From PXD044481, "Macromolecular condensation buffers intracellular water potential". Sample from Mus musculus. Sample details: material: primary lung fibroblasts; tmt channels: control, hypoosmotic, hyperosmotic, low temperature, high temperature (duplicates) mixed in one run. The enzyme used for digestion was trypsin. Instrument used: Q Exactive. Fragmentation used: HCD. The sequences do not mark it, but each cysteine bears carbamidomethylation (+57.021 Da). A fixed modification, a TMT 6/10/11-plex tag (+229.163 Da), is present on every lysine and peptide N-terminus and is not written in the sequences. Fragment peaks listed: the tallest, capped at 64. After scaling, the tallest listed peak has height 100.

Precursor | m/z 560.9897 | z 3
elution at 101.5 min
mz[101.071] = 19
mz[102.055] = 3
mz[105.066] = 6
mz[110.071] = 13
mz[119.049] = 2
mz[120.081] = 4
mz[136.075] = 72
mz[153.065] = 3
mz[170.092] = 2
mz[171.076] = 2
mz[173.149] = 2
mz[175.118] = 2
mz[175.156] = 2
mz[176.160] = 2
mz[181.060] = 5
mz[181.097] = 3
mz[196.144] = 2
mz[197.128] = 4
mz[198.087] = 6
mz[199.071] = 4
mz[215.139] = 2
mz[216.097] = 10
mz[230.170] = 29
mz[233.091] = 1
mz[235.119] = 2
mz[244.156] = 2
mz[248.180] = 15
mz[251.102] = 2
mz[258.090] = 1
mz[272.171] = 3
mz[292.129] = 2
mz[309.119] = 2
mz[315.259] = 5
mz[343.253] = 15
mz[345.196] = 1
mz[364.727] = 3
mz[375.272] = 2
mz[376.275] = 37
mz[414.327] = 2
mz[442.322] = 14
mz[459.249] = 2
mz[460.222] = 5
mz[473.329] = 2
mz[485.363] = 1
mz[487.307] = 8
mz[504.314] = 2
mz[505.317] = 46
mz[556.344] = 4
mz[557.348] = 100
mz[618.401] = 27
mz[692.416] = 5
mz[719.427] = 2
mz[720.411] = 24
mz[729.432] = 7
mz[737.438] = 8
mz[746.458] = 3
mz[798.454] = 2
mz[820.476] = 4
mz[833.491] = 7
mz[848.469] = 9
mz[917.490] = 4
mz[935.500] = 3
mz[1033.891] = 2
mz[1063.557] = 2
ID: LVDYQSQLEK (99%)
Mods: only the fixed ones | Calculated mass: 1679.9500 Da | Mass error: -1.6 ppm | Matched intensity: 80% | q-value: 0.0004 | Organism: Mus musculus | Residues whose order the peaks leave open: none
Fragment assignments:
ion	m/z
y1	376.275
y2	505.317
y3	618.401
y4	746.458
y5	833.491
b1	343.253
b2	442.322
b3	557.348
b4	720.411
b5	848.469
b6	935.500
b7	1063.557
y2-H2O	487.307
y2-H2O^2+	244.156
y4-NH3	729.432
y4-H2O^2+	364.727
b6-H2O	917.490
a1	315.259
a2	414.327
a4	692.416
a5	820.476
internal QS-H2O	198.087
internal QS	216.097
internal YQ	292.129
imm(Q)	101.071
imm(E)	102.055
imm(Y)	136.075
cleaved tag	230.170